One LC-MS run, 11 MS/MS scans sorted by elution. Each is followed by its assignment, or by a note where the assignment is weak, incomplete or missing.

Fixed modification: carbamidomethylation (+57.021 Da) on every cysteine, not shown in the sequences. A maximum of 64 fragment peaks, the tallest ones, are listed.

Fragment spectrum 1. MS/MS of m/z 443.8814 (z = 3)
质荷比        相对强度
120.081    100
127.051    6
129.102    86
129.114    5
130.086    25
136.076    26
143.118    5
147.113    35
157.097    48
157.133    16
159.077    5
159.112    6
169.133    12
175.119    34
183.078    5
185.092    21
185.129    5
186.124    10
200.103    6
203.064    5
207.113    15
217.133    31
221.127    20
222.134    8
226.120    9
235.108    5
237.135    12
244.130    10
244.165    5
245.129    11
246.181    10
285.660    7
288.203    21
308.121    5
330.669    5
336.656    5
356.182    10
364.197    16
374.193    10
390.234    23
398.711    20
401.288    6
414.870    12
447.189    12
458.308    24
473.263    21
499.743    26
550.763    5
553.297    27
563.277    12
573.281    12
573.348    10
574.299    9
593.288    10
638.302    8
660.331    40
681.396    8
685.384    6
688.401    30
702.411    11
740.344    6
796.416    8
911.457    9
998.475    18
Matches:
1. SPFSN[+0.9840]DKYGSVK, confident
Formula: C59H88N14O21
Identified fragments: immonium F = 120.081, y1-H2O = 129.102, y1-NH3 = 130.086, immonium Y = 136.076, y1 = 147.113, a2 = 157.097, b2 = 185.092, int(GSV-H2O) = 226.120, int(GSV) = 244.130, y2 = 246.181, int(YGS) = 308.121, y4 = 390.234, y7^2 = 398.711, y11^3 = 414.870, int(PFSN[+0.9840]) = 447.189, y9^2 = 499.743, y5 = 553.297, y10^2 = 573.281, y6 = 681.396, y7 = 796.416, y8 = 911.457, y9 = 998.475

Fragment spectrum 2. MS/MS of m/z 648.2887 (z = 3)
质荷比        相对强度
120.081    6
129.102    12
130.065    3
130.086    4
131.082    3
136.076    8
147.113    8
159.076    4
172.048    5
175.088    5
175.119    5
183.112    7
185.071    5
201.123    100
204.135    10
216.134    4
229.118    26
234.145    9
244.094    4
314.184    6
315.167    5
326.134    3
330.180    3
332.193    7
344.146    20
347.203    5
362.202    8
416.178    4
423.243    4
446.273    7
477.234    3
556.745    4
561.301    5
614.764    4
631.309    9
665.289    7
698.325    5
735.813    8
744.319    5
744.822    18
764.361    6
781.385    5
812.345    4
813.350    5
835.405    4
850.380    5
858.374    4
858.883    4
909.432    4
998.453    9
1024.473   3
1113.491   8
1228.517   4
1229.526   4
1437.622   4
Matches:
1. DLDIGTTDN[+0.9840]GKDSYDQGK, fairly confident
Formula: C79H123N21O36
Identified fragments: y1-H2O = 129.102, y1-NH3 = 130.086, int(GT-CO) = 131.082, immonium Y = 136.076, y1 = 147.113, int(GT) = 159.076, a2 = 201.123, y2 = 204.135, b2 = 229.118, int(DQ) = 244.094, y3-H2O = 314.184, y3-NH3 = 315.167, b3-H2O = 326.134, y3 = 332.193, b3 = 344.146, int(DN[+0.9840]GK) = 416.178, y10^2 = 556.745, y7 = 812.345, b12-NH3 = 1229.526

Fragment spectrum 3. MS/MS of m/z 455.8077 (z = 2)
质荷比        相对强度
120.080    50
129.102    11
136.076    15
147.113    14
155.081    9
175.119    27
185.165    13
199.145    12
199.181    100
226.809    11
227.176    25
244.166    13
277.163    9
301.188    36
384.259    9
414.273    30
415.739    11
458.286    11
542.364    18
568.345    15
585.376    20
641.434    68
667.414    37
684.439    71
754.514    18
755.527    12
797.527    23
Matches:
1. IIVK[+43.0058]IGPK, fairly confident
Formula: C43H79N11O10
Identified fragments: y1-H2O = 129.102, y1 = 147.113, int(GP) = 155.081, a2 = 199.181, b2 = 227.176, y2 = 244.166, y3 = 301.188, int(IVK[+43.0058]) = 384.259, y4 = 414.273, y5-NH3 = 568.345, y5 = 585.376, y6-NH3 = 667.414, y6 = 684.439, y7 = 797.527

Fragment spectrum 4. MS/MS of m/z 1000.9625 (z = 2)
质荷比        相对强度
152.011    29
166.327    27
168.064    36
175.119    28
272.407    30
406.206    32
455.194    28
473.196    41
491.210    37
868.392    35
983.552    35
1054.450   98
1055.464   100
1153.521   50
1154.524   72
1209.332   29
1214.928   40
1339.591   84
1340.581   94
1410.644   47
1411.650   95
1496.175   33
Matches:
1. SSASSAVAWVGESGGAYNSGR picked at isotope +1, fairly confident
Formula: C83H126N26O32
Identified fragments: y1 = 175.119, b6-H2O = 473.196, b6 = 491.210, y9 = 868.392, y11 = 1054.450, y12 = 1153.521, y12 M+1 = 1154.524, y13 = 1339.591, y14 = 1410.644, y14 M+1 = 1411.650

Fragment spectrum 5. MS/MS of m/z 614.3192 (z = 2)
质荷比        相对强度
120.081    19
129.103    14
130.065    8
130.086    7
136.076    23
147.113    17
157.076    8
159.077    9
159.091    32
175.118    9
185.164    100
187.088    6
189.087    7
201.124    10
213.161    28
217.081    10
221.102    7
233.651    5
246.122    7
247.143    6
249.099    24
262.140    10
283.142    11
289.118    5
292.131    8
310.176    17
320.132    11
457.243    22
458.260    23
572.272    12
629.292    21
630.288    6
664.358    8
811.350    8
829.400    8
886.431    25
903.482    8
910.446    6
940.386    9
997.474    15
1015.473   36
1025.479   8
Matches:
1. LVEGSLGN[+0.9840]FYK, confident
Formula: C57H86N12O18
Identified fragments: immonium F = 120.081, y1-H2O = 129.103, y1-NH3 = 130.086, immonium Y = 136.076, y1 = 147.113, a2 = 185.164, int(SL) = 201.124, b2 = 213.161, y2 = 310.176, y3 = 457.243, y4 = 572.272, y5 = 629.292, y8 = 886.431, y9 = 1015.473

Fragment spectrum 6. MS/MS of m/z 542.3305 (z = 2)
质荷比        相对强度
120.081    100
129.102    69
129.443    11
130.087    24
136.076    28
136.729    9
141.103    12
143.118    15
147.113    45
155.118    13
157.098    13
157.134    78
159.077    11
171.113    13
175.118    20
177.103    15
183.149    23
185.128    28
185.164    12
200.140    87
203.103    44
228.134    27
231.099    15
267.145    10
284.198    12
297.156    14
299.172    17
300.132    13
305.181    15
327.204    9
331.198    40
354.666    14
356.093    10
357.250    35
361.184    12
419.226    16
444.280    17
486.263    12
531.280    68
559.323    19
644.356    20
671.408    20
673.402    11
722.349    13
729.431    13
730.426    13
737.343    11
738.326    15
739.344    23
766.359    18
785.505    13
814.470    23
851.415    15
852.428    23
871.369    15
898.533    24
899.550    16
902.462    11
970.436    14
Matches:
1. ALNLNLSPIK picked at isotope +1, confident
Formula: C49H87N13O14
Identified fragments: y1-H2O = 129.102, y1-NH3 = 130.087, y1 = 147.113, a2 = 157.134, b2 = 185.128, b3 = 299.172, y6-H2O^2 = 327.204, y3 = 357.250, y4 = 444.280, y6 = 671.408, y8 = 898.533

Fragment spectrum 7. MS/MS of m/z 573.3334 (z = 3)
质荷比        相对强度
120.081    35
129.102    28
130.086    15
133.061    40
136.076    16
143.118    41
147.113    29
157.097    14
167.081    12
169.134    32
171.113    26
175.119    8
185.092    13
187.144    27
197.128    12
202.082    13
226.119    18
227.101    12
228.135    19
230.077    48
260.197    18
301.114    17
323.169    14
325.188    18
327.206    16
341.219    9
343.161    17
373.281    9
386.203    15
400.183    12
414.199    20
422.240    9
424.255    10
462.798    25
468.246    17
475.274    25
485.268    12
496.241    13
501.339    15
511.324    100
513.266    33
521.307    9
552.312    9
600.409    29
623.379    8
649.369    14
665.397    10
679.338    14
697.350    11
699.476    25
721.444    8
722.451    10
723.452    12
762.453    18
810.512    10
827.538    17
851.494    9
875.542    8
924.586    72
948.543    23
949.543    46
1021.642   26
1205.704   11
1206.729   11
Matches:
1. VAN[+0.9840]NLPSPPQVVQLLK, leaning
2. VANN[+0.9840]LPSPPQVVQLLK, doubtful
Identified fragments (top candidate): y1-H2O = 129.102, y1-NH3 = 130.086, a2 = 143.118, y1 = 147.113, int(PS-CO) = 157.097, int(PS-H2O) = 167.081, b2 = 171.113, int(PS) = 185.092, y3^2 = 187.144, int(N[+0.9840]N-CO) = 202.082, int(PQ) = 226.119, int(NL) = 228.135, int(N[+0.9840]N) = 230.077, y2 = 260.197, int(AN[+0.9840]N) = 301.114, int(PPQ) = 323.169, int(NLP) = 325.188, int(QVV) = 327.206, int(VQL) = 341.219, int(N[+0.9840]NL) = 343.161, y3 = 373.281, b4 = 400.183, int(AN[+0.9840]NL) = 414.199, int(PPQV) = 422.240, int(PQVV) = 424.255, y8^2 = 462.798, a5 = 485.268, b5-NH3 = 496.241, y4 = 501.339, y9^2 = 511.324, b5 = 513.266, int(PPQVV) = 521.307, int(PQVVQ) = 552.312, y5 = 600.409, int(PPQVVQ) = 649.369, int(PQVVQL) = 665.397, b7-H2O = 679.338, b7 = 697.350, y6 = 699.476, y7-NH3 = 810.512, y7 = 827.538, y8 = 924.586, y9 = 1021.642

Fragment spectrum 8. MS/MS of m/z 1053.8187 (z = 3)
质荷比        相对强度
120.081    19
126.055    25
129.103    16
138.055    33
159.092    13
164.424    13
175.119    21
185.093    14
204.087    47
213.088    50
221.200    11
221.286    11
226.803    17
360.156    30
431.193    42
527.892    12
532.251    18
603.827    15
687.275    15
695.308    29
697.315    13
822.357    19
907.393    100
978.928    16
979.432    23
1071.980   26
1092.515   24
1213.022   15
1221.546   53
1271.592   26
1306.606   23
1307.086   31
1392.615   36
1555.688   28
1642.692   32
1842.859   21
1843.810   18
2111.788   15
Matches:
1. TSPDFAVGELWNSLSYGQDGKPDYNQDR, fairly confident
Formula: C138H199N37O49
Identified fragments: immonium F = 120.081, immonium W = 159.092, y1 = 175.119, int(SP) = 185.093, int(PD) = 213.088, int(PDF) = 360.156, int(PDFA) = 431.193, y4 = 532.251, y5 = 695.308, y7 = 907.393, y17^2 = 978.928, y17^2 M+1 = 979.432, y18^2 = 1071.980, y9 = 1092.515, y21-NH3^2 = 1213.022, y21^2 = 1221.546, y23^2 = 1306.606, y12 = 1392.615, y13 = 1555.688, y14 = 1642.692, y16 = 1842.859

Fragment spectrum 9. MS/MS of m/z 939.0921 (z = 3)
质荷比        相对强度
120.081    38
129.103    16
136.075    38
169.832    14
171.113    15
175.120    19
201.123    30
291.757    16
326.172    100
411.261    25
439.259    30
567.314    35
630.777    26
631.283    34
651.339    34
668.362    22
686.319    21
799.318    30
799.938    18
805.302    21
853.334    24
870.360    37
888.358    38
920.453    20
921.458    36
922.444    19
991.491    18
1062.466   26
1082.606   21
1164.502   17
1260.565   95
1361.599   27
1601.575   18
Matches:
1. ASGSGDNN[+0.9840]LAPLDLQTPTNFDNDYFK, doubtful
2. ASGSGDN[+0.9840]NLAPLDLQTPTNFDNDYFK, doubtful
Identified fragments (top candidate): immonium F = 120.081, y1-H2O = 129.103, immonium Y = 136.075, int(PLD) = 326.172, int(PLDL) = 439.259, int(PLDLQ) = 567.314, y10^2 = 630.777, y10^2 M+1 = 631.283, int(PLDLQT) = 668.362, y5 = 686.319, b9-H2O = 799.318, b10-H2O = 870.360, b10 = 888.358, y8 = 1062.466, y10 = 1260.565, y11 = 1361.599

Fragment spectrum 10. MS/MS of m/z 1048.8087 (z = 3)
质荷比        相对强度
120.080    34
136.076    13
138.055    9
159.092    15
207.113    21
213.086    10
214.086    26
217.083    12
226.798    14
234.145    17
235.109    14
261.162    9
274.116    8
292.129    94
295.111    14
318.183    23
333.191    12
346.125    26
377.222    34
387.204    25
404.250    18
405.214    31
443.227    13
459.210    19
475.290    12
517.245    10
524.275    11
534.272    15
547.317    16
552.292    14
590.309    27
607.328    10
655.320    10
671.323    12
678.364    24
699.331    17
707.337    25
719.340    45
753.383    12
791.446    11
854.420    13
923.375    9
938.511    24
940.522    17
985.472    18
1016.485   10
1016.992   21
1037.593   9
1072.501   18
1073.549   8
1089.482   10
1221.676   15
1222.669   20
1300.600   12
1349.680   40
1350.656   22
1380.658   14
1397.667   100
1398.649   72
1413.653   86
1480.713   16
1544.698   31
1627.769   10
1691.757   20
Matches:
1. TDELVSADSEGNGGWGDDDPSVFLMTIGTR picked at isotope +3, leaning
2. TDELVSADSEGN[+0.9840]GGWGDDDPSVFLMTIGTR picked at isotope +2, doubtful
Identified fragments (top candidate): immonium F = 120.080, immonium W = 159.092, b2 = 217.083, y3 = 333.191, b3 = 346.125, b4 = 459.210, y5 = 547.317, y6 = 678.364, y7 = 791.446, y8 = 938.511, y9 = 1037.593, y11 = 1221.676, y27^2 = 1398.649

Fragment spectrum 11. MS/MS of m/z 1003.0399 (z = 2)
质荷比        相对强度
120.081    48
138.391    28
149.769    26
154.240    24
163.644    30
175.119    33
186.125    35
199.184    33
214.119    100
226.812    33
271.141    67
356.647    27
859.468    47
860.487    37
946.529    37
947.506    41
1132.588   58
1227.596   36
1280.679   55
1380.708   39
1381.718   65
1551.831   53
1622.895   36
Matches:
1. NVGLAGLTFWSPNVNIFR, fairly confident
Formula: C94H141N25O24
Identified fragments: immonium F = 120.081, y1 = 175.119, a2 = 186.125, b2 = 214.119, b3 = 271.141, y9 = 1132.588, y11 = 1380.708

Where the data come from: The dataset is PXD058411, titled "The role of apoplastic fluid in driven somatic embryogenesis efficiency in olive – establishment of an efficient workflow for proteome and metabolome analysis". Taxonomy: Olea europaea subsp. europaea. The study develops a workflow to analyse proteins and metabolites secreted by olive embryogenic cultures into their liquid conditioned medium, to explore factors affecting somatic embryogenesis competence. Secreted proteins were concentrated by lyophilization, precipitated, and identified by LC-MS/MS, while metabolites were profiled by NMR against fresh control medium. Sample details: strain: cultivar Galega vulgar, embryogenic line; material: conditioned culture medium (secretome). Protease for the digest: trypsin. Measured on Orbitrap Exploris 240.